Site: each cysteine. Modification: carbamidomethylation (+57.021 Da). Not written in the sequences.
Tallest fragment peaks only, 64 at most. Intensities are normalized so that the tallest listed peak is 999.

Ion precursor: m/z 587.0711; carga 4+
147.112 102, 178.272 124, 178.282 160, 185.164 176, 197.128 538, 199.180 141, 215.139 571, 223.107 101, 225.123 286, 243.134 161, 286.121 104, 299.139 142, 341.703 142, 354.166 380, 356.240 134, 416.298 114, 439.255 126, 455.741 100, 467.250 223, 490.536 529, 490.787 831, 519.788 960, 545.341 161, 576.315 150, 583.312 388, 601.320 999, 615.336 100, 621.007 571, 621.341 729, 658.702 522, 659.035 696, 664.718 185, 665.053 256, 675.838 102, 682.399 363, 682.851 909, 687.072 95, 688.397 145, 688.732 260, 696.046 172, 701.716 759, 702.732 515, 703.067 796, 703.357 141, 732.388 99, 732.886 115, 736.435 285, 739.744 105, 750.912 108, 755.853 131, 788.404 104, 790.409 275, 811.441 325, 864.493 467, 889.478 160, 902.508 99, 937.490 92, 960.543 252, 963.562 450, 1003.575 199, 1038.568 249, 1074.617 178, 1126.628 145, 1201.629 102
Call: ELELLRQVYYGGIEHEIRK
Assignment confidence: confident, 99%
Molecular formula: C106H169N29O31; Error: +0.6 ppm; Explained intensity: 54%; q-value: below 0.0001; Measured neutral mass: 2344.255 Da
Annotated peaks:
147.112	y1
215.139	a2
225.123	b2-H2O
243.134	b2
341.703	y5²⁺
354.166	b3-H2O
416.298	y3
467.250	b4-H2O
519.788	y9²⁺
545.341	y4
583.312	y14³⁺
601.320	y10²⁺
621.007	y15³⁺
621.341	y15³⁺+i
658.702	y16³⁺
659.035	y16³⁺+i
682.399	y5
701.716	y17³⁺
732.388	y12²⁺
732.886	y12²⁺+i
736.435	b6-H2O
811.441	y6
864.493	b7-H2O
963.562	b8-H2O
1038.568	y9
1126.628	b9-H2O
1201.629	y10

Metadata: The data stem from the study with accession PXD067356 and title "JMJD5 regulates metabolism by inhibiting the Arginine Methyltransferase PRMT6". The study covers Homo sapiens and Mus musculus. Experimental condition: genotype: JMJD5 wild type. The sample was digested using trypsin. Note that the data were acquired on Orbitrap Fusion Lumos with HCD fragmentation.